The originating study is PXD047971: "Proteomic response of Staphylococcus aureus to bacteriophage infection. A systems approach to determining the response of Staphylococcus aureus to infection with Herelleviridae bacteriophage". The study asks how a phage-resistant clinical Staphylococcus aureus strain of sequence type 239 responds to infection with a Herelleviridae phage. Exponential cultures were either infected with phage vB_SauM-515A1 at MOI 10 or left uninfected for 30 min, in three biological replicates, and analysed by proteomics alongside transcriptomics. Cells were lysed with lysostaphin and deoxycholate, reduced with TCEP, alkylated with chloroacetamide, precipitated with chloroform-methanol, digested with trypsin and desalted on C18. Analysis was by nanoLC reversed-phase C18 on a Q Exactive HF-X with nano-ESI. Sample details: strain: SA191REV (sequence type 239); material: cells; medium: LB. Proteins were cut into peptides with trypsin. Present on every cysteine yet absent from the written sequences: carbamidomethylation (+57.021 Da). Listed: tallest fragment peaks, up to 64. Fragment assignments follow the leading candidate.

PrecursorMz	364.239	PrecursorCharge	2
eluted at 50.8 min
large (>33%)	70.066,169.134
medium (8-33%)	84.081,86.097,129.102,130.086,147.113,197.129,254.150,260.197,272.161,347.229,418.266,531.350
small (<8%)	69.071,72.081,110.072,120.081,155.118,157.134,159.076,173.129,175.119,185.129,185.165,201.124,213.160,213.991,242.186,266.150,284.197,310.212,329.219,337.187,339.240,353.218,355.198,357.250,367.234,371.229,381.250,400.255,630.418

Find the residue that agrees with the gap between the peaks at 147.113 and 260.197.
It works out to 113.084, which fits leucine or isoleucine (L/I) (residue mass 113.084).

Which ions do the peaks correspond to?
[(147.113, "y1 +K"), (260.197, "y2 +I"), (347.229, "y3 +S"), (418.266, "y4 +A"), (531.350, "y5 +I"), (630.418, "y6 +V"), (197.129, "b2 +PV"), (310.212, "b3 +I"), (381.250, "b4 +A"), (129.102, "y1-H2O"), (130.086, "y1-NH3"), (242.186, "y2-H2O"), (329.219, "y3-H2O"), (400.255, "y4-H2O"), (201.124, "y4-NH3 2+"), (169.134, "a2"), (157.134, "int. IA-CO"), (159.076, "int. AS"), (185.129, "int. IA"), (185.165, "int. VI-CO"), (213.160, "int. VI"), (254.150, "int. IAS-H2O"), (272.161, "int. IAS"), (284.197, "int. VIA"), (371.229, "int. VIAS"), (70.066, "Imm-P"), (72.081, "Imm-V"), (84.081, "Imm-K-NH3"), (86.097, "Imm-L/I")]

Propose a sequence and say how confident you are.
PVIASIK
Confidence in the match: near certain